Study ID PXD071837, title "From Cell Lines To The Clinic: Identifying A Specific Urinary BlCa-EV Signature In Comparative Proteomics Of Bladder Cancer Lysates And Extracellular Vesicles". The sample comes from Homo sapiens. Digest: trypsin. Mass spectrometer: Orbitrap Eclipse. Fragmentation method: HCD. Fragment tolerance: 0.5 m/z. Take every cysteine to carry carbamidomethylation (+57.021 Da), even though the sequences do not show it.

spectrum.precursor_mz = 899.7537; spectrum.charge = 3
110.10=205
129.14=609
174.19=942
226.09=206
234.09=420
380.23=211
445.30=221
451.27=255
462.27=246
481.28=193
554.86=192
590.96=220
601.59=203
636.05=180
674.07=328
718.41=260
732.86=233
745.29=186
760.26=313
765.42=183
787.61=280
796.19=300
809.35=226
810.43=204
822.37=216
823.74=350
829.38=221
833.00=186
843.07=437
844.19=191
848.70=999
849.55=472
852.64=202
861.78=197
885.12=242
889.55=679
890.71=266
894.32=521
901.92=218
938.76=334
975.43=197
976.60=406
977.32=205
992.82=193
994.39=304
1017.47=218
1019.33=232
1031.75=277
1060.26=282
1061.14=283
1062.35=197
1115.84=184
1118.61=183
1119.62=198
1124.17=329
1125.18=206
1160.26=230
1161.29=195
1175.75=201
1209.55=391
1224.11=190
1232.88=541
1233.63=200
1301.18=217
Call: PGPQAQGLVMEAATHSQGDGSTDLDSK
Certainty: confident
Alternatives: nothing close
Formula: C110H177N33O44S
Theoretical neutral mass: 2696.2348 Da
Precursor error: +1.7 ppm
Matched intensity: 41%
Neutral mass: 2696.239 Da
Residues the ladder does not order: P1-Q4, V9-A12, A13-T14, S16-Q17, G18-D19, S21-T22, L24-D25, S26-K27
Fragment assignments:
| m/z | ion |
|---|---|
| 234.09 | y2 |
| 462.27 | y4 |
| 765.42 | y7 |
| 822.37 | y8 |
| 994.39 | y10 |
| 1209.55 | y12 |
| 674.07 | y13 2+ |
| 760.26 | y15 2+ |
| 975.43 | y19 2+ |
| 1031.75 | y20 2+ |
| 1060.26 | y21 2+ |
| 1124.17 | y22 2+ |
| 380.23 | b4 |
| 451.27 | b5 |
| 745.29 | b15 2+ |
| 852.64 | b17 2+ |
| 938.76 | b19 2+ |
| 1061.14 | b22 2+ |
| 1118.61 | b23 2+ |
| 1232.88 | b25 2+ |
| 129.14 | y1-H2O |
| 445.30 | y4-NH3 |
| 848.70 | y25 3+ or b9 |
| 110.10 | Imm-H |